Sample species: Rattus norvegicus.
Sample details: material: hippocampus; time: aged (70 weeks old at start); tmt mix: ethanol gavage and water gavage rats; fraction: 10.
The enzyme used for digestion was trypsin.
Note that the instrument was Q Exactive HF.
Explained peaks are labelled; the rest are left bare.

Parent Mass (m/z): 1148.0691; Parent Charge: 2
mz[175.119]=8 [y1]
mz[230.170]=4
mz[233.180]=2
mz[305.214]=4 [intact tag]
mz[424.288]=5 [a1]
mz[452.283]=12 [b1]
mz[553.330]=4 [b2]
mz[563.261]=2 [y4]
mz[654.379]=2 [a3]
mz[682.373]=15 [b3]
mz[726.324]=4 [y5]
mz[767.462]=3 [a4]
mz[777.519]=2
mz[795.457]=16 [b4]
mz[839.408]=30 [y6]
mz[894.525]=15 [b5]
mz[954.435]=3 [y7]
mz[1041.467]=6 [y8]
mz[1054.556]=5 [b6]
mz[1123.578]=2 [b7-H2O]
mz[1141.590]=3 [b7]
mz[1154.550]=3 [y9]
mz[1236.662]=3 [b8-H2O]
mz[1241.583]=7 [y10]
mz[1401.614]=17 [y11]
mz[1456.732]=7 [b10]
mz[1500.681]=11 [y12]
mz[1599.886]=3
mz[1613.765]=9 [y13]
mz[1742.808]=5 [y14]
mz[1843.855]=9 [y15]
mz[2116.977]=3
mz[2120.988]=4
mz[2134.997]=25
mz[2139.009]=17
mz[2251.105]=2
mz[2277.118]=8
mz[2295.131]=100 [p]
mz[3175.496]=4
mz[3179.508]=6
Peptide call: [+304.2071]-FTELVC[+57.0215]SLSDIYQMER, 99%
Modified residues: a TMTpro tag on the N-terminus and carbamidomethylation on C6
Calculated monoisotopic mass: 2294.1247 Da
Cleavages seen: 13 of 15
Source protein: Protein-tyrosine kinase 2-beta (Ptk2b, P70600)
Taxon: Rattus norvegicus
Observed mass: 2294.124 Da